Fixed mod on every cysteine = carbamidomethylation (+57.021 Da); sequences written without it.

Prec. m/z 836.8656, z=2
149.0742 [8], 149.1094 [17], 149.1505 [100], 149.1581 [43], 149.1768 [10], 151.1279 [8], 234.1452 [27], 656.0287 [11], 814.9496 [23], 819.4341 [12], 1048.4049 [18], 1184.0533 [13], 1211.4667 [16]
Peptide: HYRDDETMYVESK [very likely]
Modified residues: none | Elemental formula: C71H105N19O26S | Monoisotopic mass: 1671.7199 Da | Mass error: -1.9 ppm | Cleavages seen: 3 of 12 | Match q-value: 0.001 | Protein's organism: Homo sapiens | Neutral mass: 1671.717 Da | Peptide ends: one end was not made by the enzyme | Stretches of unproven order: H1-M8, V10-E11, S12-K13
What each peak is: 234.15 is y2 +SK, 1048.40 is b8, 1211.47 is b9 +Y

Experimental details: Taxonomy: Homo sapiens. The proteins underwent trypsin digestion. Recorded on Orbitrap Fusion Lumos.